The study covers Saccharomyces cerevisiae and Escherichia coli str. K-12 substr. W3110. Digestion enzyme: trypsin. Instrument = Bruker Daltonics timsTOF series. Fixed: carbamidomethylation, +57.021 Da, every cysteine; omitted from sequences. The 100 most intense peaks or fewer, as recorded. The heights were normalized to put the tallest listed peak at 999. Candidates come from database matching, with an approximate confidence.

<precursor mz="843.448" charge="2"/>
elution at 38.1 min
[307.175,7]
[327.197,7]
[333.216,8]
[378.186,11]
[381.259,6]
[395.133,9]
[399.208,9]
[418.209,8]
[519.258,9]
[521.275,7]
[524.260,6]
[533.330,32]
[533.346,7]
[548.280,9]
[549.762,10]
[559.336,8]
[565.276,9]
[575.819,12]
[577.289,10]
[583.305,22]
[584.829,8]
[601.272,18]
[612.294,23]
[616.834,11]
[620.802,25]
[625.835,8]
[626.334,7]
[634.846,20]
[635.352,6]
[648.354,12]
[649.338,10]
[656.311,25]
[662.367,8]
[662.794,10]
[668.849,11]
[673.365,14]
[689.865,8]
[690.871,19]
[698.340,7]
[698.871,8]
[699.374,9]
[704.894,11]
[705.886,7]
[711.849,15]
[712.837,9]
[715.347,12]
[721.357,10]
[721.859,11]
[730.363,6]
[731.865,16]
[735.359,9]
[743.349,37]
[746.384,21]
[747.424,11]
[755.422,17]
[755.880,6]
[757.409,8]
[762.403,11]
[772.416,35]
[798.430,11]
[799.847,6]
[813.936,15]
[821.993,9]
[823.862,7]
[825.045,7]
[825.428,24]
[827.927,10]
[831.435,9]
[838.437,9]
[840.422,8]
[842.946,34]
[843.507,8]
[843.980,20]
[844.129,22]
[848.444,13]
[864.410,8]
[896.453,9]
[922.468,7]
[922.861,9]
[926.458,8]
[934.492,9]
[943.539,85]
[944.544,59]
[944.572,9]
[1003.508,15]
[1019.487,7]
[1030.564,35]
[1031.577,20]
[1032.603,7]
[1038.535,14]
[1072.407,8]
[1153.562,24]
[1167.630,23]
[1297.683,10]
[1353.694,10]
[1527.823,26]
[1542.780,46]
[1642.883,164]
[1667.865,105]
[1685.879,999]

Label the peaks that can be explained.
333.216 → y3
418.209 → b3
519.258 → b4
533.330 → y5
575.819 → y11-NH3^2+
577.289 → b10^2+
612.294 → b11-NH3^2+
620.802 → b11^2+
625.835 → y12-H2O^2+
626.334 → y12-H2O^2+ iso1
634.846 → y12^2+
635.352 → y12^2+ iso1
648.354 → y6
656.311 → b5
689.865 → y13-H2O^2+
698.871 → y13^2+
699.374 → y13^2+ iso1
711.849 → b13-H2O^2+
715.347 → a6
743.349 → b6
747.424 → y7
772.416 → y14^2+
943.539 → y9
944.544 → y9 iso1
1030.564 → y10
1038.535 → b9
1153.562 → b10
1167.630 → y11
1353.694 → b12
1685.879 → precursor

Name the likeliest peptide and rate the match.
[Carbamyl]-VFQTHSPVVDSISVK
Probability: 0.85

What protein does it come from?
Large ribosomal subunit protein bL19 (rplS, P0A7K8, Escherichia coli), residues 73 to 87.

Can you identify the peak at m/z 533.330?
The identity of the m/z 533.330 peak is y5: the last 5 residues (SISVK), charge 1+.

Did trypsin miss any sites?
None were missed.